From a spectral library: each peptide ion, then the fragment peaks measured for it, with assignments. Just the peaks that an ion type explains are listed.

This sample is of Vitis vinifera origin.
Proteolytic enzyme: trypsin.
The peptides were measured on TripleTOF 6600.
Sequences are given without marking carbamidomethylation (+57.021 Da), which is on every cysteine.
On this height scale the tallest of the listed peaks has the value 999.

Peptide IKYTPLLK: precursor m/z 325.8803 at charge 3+
129.10	999	y1-H2O
130.09	119	y1-NH3
136.08	285	imm. Y
147.11	119	y1
235.67	375	y4^2
236.17	82	y4^2 M+1
242.19	44	b2
244.65	82	b4-H2O^2
260.20	626	y2
302.19	119	b5^2
358.72	44	b6^2
373.27	276	y3
393.21	82	internal KYT
431.78	119	y7^2
470.33	505	y4
506.30	188	b4
603.34	82	b5
Probability: 99%